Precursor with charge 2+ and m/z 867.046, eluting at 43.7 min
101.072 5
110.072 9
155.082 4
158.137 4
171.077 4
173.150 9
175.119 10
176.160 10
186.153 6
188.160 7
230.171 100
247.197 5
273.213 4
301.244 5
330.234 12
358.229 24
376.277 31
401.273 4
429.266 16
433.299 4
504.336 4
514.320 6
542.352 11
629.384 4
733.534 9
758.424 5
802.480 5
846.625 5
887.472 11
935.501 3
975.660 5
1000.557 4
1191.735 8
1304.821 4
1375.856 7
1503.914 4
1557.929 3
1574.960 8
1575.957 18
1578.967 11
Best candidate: (+229.16)-QALSEEIK(+229.16)K(+229.16)
Estimated probability: 99%
Close rivals: none found
Mods: a TMT 6/10/11-plex tag on the N-terminus, a TMT 6/10/11-plex tag on K8 and a TMT 6/10/11-plex tag on K9 | Formula: C69[13C]12H140N15[15N]3O22 | Monoisotopic mass: 1732.0703 Da | Cleavages seen: 8 of 8 | Protein's organism: Mus musculus | Measured neutral mass: 1732.077 Da | Order not shown by the fragments: none
Fragment annotation:
101.072 5 immonium Q
110.072 9 none
155.082 4 none
158.137 4 none
171.077 4 none
173.150 9 none
175.119 10 none
176.160 10 none
186.153 6 none
188.160 7 none
230.171 100 cleaved tag
247.197 5 none
273.213 4 none
301.244 5 none
330.234 12 a1
358.229 24 b1
376.277 31 y1
401.273 4 a2
429.266 16 b2
433.299 4 none
504.336 4 none
514.320 6 none
542.352 11 b3
629.384 4 b4
733.534 9 y2
758.424 5 b5
802.480 5 none
846.625 5 y3
887.472 11 b6
935.501 3 none
975.660 5 y4
1000.557 4 b7
1191.735 8 y6
1304.821 4 y7
1375.856 7 y8
1503.914 4 none
1557.929 3 none
1574.960 8 none
1575.957 18 none
1578.967 11 none

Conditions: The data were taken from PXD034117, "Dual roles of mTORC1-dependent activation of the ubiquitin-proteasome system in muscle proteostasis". Sample: Mus musculus. Conditions of this sample: material: skeletal muscle. Peptides were generated by digestion with trypsin. Spectra were acquired on Q Exactive HF.